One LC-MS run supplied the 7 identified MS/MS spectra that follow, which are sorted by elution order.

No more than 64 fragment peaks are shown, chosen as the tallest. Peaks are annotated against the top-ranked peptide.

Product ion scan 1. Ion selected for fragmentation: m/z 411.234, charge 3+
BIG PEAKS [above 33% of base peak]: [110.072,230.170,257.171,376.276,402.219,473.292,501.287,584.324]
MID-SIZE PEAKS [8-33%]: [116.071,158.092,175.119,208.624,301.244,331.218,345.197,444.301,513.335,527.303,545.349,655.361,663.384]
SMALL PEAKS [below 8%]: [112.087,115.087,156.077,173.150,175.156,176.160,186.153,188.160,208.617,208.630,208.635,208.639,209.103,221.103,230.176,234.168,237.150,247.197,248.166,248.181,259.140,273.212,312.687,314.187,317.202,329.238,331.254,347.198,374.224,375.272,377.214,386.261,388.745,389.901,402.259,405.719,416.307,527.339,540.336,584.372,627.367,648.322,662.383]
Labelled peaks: 110.072: imm(H) | 376.276: y1+ | 230.170: tag ion | 501.287: b3+ | 473.292: a3+ | 402.219: b2+ | 257.171: y2++ | 584.324: b4-CH4SO+ | 513.335: y2+ | 345.197: b1+ | 655.361: b5-CH4SO+ | 648.322: b4+ | 584.372: y3+ | 389.901: precursor-CH4SO+++ | 317.202: a1+ | 209.103: int(AH) | 374.224: a2+
Proposed sequence: (tmt)-DGVM(ox)AHK(tmt) (confidence 99%)
Modified residues: a TMT 6/10/11-plex tag on the N-terminus, oxidation on M4 and a TMT 6/10/11-plex tag on K7

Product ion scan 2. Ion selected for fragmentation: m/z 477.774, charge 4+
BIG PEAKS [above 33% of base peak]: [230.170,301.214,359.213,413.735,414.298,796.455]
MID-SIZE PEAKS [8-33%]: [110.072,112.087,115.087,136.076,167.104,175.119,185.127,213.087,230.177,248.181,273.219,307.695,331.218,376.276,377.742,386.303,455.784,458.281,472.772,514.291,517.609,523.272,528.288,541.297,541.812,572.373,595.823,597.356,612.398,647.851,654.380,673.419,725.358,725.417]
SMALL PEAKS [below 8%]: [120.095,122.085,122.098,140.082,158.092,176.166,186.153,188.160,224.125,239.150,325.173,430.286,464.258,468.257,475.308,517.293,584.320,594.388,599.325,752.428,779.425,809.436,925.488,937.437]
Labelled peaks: 230.170: tag ion | 413.735: b5++ | 359.213: b1+ | 136.076: imm(Y) | 376.276: y1+ | 541.812: y7++ | 331.218: a1+ | 597.356: b3-NH3+ | 572.373: y3-NH3+ | 458.281: b2+ | 528.288: b7++ | 112.087: imm(R-NH3) | 647.851: y9++ | 307.695: b3++ | 673.419: y4-NH3+ | 464.258: b6++ | 599.325: y8++ | 430.286: a2+ | 809.436: b5-NH3+ | 517.293: y11+++ | 468.257: int(VRPD)
Proposed sequence: (tmt)-EVRPDTQYTGRK(tmt) (confidence 99%)
Modified residues: a TMT 6/10/11-plex tag on the N-terminus and a TMT 6/10/11-plex tag on K12

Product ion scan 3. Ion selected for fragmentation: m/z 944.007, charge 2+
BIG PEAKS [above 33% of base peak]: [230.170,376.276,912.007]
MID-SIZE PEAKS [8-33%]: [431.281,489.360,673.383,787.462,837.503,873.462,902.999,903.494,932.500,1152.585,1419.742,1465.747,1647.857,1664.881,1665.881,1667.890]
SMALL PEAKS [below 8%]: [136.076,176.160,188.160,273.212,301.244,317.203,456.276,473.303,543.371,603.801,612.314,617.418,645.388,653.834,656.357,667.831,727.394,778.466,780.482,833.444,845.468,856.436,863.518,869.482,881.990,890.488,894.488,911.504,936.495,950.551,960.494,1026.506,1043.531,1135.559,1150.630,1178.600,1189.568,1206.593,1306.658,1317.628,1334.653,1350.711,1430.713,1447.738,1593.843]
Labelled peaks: 912.007: precursor-CH4SO++ | 230.170: tag ion | 376.276: y1+ | 489.360: y2+ | 873.462: b6+ | 673.383: b4+ | 932.500: a7+ | 1334.653: b10-CH4SO+ | 950.551: y6-CH4SO+ | 780.482: y4+ | 856.436: b6-NH3+ | 845.468: a6+ | 473.303: b2+ | 617.418: y3+ | 645.388: a4+ | 656.357: b4-NH3+ | 1350.711: y10-CH4SO+ | 1206.593: b9-CH4SO+ | 727.394: b5-NH3+ | 1447.738: b11-CH4SO+ | 1043.531: b8-CH4SO+ | 317.203: b1+ | 1150.630: y8-CH4SO+ | 456.276: b2-NH3+ | 960.494: b7+ | 863.518: y5-CH4SO+ | 136.076: imm(Y)
Proposed sequence: (tmt)-SRAEAESM(ox)YQIK(tmt) (confidence 99%)
Modified residues: a TMT 6/10/11-plex tag on the N-terminus, oxidation on M8 and a TMT 6/10/11-plex tag on K12

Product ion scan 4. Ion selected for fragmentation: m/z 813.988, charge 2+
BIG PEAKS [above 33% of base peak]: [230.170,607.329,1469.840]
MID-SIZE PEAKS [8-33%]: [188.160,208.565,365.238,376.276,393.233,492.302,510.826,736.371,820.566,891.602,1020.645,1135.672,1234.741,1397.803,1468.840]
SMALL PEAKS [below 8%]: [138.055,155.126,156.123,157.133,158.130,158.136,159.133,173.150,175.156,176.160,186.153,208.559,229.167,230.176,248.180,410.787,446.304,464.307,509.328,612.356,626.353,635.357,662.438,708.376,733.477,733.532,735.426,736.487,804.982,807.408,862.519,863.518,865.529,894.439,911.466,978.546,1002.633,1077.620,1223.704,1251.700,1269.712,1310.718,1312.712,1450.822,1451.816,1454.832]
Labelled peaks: 230.170: tag ion | 607.329: b3+ | 393.233: b1+ | 1020.645: y5+ | 376.276: y1+ | 365.238: a1+ | 736.371: b4+ | 891.602: y4+ | 820.566: y3+ | 1135.672: y6+ | 492.302: b2+ | 1234.741: y7+ | 510.826: y5++ | 733.532: y2+ | 1002.633: y5-H2O+ | 807.408: b5+ | 464.307: a2+ | 446.304: y4++ | 894.439: b6+ | 804.982: precursor-H2O++ | 708.376: a4+ | 1251.700: b7+ | 1223.704: a7+ | 626.353: b7++
Proposed sequence: (tmt)-YVDEASK(tmt)K(tmt) (confidence 99%)
Modified residues: a TMT 6/10/11-plex tag on the N-terminus, a TMT 6/10/11-plex tag on K7 and a TMT 6/10/11-plex tag on K8

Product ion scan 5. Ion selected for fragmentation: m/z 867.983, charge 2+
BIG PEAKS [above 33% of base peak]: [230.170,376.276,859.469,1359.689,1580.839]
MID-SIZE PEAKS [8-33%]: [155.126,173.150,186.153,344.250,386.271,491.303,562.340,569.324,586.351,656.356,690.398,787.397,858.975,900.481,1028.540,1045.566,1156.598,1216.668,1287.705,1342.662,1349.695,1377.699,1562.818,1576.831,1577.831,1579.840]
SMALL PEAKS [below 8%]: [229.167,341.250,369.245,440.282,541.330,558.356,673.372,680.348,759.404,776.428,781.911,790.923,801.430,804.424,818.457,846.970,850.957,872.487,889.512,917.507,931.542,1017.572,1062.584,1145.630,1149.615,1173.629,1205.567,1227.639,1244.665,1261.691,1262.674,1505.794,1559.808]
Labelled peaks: 376.276: y1+ | 230.170: tag ion | 1359.689: b10+ | 859.469: precursor-NH3++ | 787.397: b5-NH3+ | 386.271: b1+ | 586.351: b3+ | 900.481: b6-NH3+ | 562.340: y3+ | 491.303: y2+ | 1342.662: b10-NH3+ | 569.324: b3-NH3+ | 656.356: b4-NH3+ | 1045.566: b7+ | 1028.540: b7-NH3+ | 690.398: y4+ | 858.975: precursor-H2O++ | 1349.695: y10+ | 1156.598: b8-NH3+ | 1216.668: a9+ | 931.542: y6+ | 889.512: a6+ | 1149.615: y8+ | 558.356: a3+ | 917.507: b6+ | 1062.584: y7+ | 1145.630: a8+ | 776.428: a5+ | 818.457: y5+ | 1244.665: b9+ | 804.424: b5+ | 680.348: b10++ | 1173.629: b8+ | 1017.572: a7+ | 1227.639: b9-NH3+ | 440.282: b2-NH3+ | 801.430: y5-NH3+
Proposed sequence: (tmt)-RAESMLQQADK(tmt) (confidence 99%)
Modified residues: a TMT 6/10/11-plex tag on the N-terminus and a TMT 6/10/11-plex tag on K11

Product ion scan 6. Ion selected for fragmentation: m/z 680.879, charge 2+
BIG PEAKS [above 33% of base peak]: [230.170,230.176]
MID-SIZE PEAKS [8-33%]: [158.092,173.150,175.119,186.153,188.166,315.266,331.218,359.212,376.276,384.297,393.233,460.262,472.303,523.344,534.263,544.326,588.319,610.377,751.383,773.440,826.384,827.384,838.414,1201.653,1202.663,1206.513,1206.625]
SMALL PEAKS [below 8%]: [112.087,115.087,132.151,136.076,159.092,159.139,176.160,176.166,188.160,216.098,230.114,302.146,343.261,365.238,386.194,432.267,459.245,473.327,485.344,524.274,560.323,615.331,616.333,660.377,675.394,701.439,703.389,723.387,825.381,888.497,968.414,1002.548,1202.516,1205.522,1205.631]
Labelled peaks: 230.170: tag ion | 376.276: y1+ | 588.319: b3+ | 359.212: b1+ | 331.218: a1+ | 523.344: y2+ | 610.377: y3+ | 751.383: b4+ | 773.440: y4+ | 838.414: b5+ | 460.262: b2+ | 560.323: a3+ | 723.387: a4+ | 1002.548: y6+ | 432.267: a2+ | 136.076: imm(Y)
Proposed sequence: (tmt)-ETQYSFK(tmt) (confidence 99%)
Modified residues: a TMT 6/10/11-plex tag on the N-terminus and a TMT 6/10/11-plex tag on K7

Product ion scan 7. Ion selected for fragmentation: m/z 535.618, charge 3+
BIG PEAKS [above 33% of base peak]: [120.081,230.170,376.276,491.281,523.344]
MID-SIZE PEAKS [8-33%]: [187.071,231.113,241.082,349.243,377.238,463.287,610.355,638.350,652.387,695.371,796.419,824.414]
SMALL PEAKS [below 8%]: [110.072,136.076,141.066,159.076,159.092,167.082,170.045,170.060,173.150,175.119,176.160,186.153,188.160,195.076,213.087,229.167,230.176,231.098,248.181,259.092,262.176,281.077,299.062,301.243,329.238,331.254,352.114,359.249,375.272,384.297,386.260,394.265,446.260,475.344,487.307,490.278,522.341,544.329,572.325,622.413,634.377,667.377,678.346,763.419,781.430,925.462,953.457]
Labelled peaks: 120.081: imm(F) | 376.276: y1+ | 491.281: b2+ | 230.170: tag ion | 523.344: y2+ | 695.371: b4+ | 377.238: b1+ | 824.414: b5+ | 610.355: a3+ | 638.350: b3+ | 796.419: a5+ | 241.082: int(EE-H2O) | 652.387: y3+ | 463.287: a2+ | 187.071: int(GE) | 349.243: a1+ | 634.377: y3-H2O+ | 953.457: b6+ | 259.092: int(EE) | 925.462: a6+ | 781.430: y4+ | 763.419: y4-H2O+ | 231.098: int(EE-CO) | 667.377: a4+ | 159.076: int(GE-CO) | 678.346: b4-NH3+ | 262.176: y2++ | 359.249: y1-NH3+
Proposed sequence: (tmt)-FNFGEEEFK(tmt) (confidence 99%)
Modified residues: a TMT 6/10/11-plex tag on the N-terminus and a TMT 6/10/11-plex tag on K9

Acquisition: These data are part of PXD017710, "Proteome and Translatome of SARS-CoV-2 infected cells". The sample analysed here came from Homo sapiens. Sample conditions: run type: fraction series; material: cells; fraction: 4. Cleavage enzyme: trypsin. Run on Q Exactive HF, fragmented with HCD.